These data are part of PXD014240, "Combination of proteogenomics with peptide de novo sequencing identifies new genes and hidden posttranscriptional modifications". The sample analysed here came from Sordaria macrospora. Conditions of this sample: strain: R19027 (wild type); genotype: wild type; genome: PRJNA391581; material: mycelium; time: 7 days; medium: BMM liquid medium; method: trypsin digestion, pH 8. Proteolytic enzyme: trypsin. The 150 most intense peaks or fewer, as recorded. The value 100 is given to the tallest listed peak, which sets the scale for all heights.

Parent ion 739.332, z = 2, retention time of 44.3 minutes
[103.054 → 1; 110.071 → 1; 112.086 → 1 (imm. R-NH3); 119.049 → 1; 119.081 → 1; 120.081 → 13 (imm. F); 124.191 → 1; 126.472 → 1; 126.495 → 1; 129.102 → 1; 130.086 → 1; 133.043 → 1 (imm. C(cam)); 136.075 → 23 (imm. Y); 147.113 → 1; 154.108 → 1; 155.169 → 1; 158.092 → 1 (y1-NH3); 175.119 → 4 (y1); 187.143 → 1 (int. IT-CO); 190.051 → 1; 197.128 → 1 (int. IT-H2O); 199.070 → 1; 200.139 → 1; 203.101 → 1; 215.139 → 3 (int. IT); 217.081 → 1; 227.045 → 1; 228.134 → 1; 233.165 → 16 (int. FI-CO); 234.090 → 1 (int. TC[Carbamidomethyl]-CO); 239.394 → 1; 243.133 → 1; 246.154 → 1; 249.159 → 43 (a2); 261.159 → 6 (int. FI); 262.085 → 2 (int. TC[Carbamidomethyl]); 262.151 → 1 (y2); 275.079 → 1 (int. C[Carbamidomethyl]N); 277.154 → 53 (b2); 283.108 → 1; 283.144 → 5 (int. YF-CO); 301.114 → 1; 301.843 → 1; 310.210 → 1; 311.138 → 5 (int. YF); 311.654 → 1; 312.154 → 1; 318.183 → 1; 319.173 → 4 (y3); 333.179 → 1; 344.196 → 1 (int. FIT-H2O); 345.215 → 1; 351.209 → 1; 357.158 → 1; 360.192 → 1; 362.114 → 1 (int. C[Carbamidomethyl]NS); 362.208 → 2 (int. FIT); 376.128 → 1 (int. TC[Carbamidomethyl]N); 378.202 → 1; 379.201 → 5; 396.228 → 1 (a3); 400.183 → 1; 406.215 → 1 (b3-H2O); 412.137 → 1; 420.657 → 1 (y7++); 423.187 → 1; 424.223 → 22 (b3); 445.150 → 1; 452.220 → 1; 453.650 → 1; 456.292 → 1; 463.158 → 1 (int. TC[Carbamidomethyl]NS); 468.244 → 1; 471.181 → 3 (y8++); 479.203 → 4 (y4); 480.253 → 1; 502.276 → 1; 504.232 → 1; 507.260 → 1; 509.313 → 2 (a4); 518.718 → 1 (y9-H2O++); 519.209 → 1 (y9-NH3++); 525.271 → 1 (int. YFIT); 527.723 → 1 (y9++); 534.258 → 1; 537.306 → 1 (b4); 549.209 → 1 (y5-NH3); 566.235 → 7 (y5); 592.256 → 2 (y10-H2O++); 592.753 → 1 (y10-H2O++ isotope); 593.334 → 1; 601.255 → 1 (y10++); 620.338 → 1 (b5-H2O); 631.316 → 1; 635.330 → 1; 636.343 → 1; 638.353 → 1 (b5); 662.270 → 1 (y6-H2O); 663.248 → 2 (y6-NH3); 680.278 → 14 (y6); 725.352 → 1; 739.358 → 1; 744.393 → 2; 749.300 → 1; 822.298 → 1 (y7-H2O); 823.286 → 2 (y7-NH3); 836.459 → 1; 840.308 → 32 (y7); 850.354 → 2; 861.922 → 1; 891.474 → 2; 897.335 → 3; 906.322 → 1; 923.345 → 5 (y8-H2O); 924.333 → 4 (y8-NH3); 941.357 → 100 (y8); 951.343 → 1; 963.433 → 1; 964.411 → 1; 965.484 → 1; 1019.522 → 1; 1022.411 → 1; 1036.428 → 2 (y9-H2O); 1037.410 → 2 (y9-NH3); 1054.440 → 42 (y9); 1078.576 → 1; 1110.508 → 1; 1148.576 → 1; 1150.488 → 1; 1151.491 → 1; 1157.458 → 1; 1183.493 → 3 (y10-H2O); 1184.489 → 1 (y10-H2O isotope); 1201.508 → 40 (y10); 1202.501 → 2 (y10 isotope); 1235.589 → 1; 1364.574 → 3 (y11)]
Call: LYFITC[Carbamidomethyl]NSC[Carbamidomethyl]GSR - 99%
Formula: C62H96N18O20S2 | Monoisotopic mass: 1476.6490 Da | Cleavages seen: 11 of 11 | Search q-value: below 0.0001 | From protein: Translation initiation factor IF2/IF5 domain-containing protein (SMACR_07512, A0A8S8ZUL0) | Position in protein: 291-302 | Stretches of unproven order: none
Another precursor seems to contribute: ELSEQFIEQQAR (2+), giving 243.133 b2, 246.154 y2, 502.276 y4, 631.316 y5, 891.474 y7, 1019.522 y8, 1148.576 y9